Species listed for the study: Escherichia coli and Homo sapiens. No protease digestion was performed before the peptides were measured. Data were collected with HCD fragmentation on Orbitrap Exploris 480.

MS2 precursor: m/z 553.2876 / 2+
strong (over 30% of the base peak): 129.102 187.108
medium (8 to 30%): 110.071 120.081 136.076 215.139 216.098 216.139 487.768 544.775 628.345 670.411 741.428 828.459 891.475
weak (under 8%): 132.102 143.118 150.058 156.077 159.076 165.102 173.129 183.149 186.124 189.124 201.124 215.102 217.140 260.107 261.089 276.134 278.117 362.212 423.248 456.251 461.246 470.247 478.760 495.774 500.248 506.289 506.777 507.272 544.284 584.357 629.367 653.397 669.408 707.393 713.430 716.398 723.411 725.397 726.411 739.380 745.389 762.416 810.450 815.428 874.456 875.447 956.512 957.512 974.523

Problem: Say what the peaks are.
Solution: 150.058 is y1 +M; 278.117 is y2 +Q; 762.416 is y6; 891.475 is y7 +E; 495.774 is y8²⁺ +V; 215.102 is b2 +DV; 500.248 is b4 +ER; 628.345 is b5 +K; 741.428 is b6 +L; 828.459 is b7 +S; 956.512 is b8 +Q; 478.760 is b8²⁺; 260.107 is y2-H2O; 261.089 is y2-NH3; 745.389 is y6-NH3; 874.456 is y7-NH3; 723.411 is b6-H2O; 362.212 is b6-H2O²⁺; 810.450 is b7-H2O; 470.247 is b8-NH3²⁺; 187.108 is a2; 713.430 is a6; 544.284 is precursor-H2O²⁺; 544.775 is precursor-NH3²⁺; 957.512 is b8+i

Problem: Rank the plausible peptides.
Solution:
1. DVERKLSQM: very strong, 99%

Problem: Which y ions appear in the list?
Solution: y1, y2, y6, y7 and y8.

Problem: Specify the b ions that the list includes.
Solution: b2, b4, b5, b6, b7 and b8.

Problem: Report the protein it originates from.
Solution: 26S proteasome non-ATPase regulatory subunit 11 (PSMD11, O00231, Homo sapiens), residues 360 to 368.

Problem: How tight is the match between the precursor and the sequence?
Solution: The calculated m/z is 553.2871, so the error is +0.8 ppm.